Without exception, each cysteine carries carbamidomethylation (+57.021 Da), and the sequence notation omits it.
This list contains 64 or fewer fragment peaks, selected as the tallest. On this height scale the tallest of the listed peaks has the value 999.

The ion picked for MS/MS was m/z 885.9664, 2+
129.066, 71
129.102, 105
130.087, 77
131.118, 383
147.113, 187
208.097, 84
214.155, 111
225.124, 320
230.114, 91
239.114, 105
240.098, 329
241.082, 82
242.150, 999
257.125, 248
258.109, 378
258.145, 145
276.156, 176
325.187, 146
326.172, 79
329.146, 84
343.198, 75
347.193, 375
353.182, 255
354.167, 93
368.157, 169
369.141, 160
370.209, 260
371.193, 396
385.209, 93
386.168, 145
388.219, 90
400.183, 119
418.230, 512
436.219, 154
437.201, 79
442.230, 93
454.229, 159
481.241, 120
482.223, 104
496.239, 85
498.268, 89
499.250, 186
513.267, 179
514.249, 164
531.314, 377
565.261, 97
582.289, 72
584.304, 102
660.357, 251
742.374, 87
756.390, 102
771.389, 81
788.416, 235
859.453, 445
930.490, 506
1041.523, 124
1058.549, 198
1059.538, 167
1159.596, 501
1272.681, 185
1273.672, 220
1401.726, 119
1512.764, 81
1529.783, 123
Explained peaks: 147.113 -> y1, 276.156 -> y2, 347.193 -> y3, 418.230 -> y4, 531.314 -> y5, 660.357 -> y6, 788.416 -> y7, 859.453 -> y8, 930.490 -> y9, 1058.549 -> y10, 1159.596 -> y11, 1272.681 -> y12, 1401.726 -> y13, 1529.783 -> y14, 242.150 -> b2, 370.209 -> b3, 499.250 -> b4, 129.102 -> y1-H2O, 130.087 -> y1-NH3, 258.145 -> y2-H2O, 771.389 -> y7-NH3, 1041.523 -> y10-NH3, 1512.764 -> y14-NH3, 756.390 -> y14-H2O++, 225.124 -> b2-NH3, 353.182 -> b3-NH3, 481.241 -> b4-H2O, 482.223 -> b4-NH3, 214.155 -> a2, 230.114 -> TQ internal, 257.125 -> QQ internal, 258.109 -> QQ[Deamidated] internal, 325.187 -> LTQ-H2O internal, 329.146 -> AQE internal, 343.198 -> LTQ internal, 371.193 -> QQ[Deamidated]L internal, 385.209 -> ELAA internal, 386.168 -> QQQ[Deamidated] internal, 400.183 -> AAQE internal, 442.230 -> AQEL internal
Interpretation: LQQQ[Deamidated]LTQAAQELAAEK [fair]; alternatively LQQ[Deamidated]QLTQAAQELAAEK [speculative]
The peaks do not settle the modification site.
From protein: Early endosome antigen 1 (EEA1, Q15075)
Residues: 996-1011
Organism: Homo sapiens
Measured neutral mass: 1769.918 Da

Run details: The sample originates from Homo sapiens. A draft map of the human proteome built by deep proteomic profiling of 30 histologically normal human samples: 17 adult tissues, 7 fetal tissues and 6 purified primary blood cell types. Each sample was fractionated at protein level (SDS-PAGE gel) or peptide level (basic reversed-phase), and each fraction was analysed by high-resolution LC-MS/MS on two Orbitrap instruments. The proteins had been digested by trypsin. Fragmentation type: HCD.